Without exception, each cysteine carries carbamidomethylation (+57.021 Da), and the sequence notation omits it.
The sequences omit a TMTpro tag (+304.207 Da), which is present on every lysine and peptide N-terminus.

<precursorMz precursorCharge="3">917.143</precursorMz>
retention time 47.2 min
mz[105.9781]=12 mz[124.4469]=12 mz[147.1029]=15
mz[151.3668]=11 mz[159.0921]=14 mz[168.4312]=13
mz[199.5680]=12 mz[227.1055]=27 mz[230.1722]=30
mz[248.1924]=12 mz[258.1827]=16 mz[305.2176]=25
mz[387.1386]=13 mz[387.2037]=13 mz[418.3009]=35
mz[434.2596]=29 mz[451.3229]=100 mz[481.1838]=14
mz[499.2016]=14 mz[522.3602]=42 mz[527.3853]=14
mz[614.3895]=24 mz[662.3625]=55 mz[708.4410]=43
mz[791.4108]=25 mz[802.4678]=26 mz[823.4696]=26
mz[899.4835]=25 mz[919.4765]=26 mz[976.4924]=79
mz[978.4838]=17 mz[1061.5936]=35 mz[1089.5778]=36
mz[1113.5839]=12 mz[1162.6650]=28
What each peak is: 451.3229 y1 +K | 522.3602 y2 +A | 708.4410 y3 +W | 823.4696 y4 +D | 1162.6650 y7 +PEI | 434.2596 b1 +E | 662.3625 b3 +LD | 791.4108 b4 +E | 919.4765 b5 +Q | 976.4924 b6 +G | 1089.5778 b7 +L | 227.1055 int. PE | 387.1386 int. CPE | 499.2016 int. PGPSC | 159.0921 immonium W | 305.2176 cleaved tag
Hits: {"ELDEQGLPGPSCPEIDWAK": "high, 99%"}
PTMs: only the fixed ones; Explained intensity: 63%; Cleavages seen: 11 of 18; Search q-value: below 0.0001; Protein: Leucine rich adaptor protein 1 (Lurap1, Q9D6I9); Position in protein: 155-173; Neutral mass: 2748.407 Da

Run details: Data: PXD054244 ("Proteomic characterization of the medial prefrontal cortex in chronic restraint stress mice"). Organism of origin: Mus musculus. Sample conditions: material: medial prefrontal cortex. The peptides come from proteins digested with trypsin. Recorded on Orbitrap Fusion Lumos.